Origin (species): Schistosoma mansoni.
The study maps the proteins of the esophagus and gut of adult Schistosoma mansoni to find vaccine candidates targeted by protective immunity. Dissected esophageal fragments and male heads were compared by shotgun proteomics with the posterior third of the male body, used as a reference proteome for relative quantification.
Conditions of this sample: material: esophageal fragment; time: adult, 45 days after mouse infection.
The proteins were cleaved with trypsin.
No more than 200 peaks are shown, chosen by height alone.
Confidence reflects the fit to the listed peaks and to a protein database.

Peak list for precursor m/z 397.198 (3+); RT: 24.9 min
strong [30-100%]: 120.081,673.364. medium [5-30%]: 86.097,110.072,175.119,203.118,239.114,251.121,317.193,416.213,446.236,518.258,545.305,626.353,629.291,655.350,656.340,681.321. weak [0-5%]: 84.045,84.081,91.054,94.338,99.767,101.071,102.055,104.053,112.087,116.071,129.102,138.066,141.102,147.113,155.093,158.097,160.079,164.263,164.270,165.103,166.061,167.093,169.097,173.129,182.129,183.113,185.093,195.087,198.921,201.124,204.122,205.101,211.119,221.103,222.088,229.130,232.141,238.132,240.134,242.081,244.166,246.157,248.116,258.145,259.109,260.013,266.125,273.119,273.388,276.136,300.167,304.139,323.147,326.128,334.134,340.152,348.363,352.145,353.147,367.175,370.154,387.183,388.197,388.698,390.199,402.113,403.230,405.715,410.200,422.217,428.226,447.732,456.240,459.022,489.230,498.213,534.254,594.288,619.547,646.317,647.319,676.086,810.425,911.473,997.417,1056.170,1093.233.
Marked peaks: 84.045 imm. E-H2O, 101.071 imm. Q, 102.055 imm. E, 104.053 imm. M, 110.072 imm. H, 112.087 imm. R-NH3, 120.081 imm. F, 175.119 y1, 211.119 internal TH-CO, 221.103 internal TH-H2O, 229.130 y2-NH3, 238.132 internal HQ-CO, 239.114 internal TH, 246.157 y2, 251.121 a2, 266.125 internal HQ, 300.167 y3-NH3, 317.193 y3, 323.147 b5 2+, 352.145 internal MTH-H2O, 353.147 internal MTH-H2O 13C, 367.175 internal THQ, 370.154 internal MTH, 405.715 y7 2+, 428.226 y4-H2O, 446.236 y4, 456.240 y8 2+, 498.213 internal MTHQ, 545.305 y5, 655.350 y6-H2O, 656.340 y6-NH3, 673.364 y6, 810.425 y7, 911.473 y8
Best candidate: FMTHQVEAAR, 0.99
Mods: none; Formula: C51H80N16O15S; Matched intensity: 65%; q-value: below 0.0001; Measured neutral mass: 1188.572 Da; Order taken from the database: F1-M2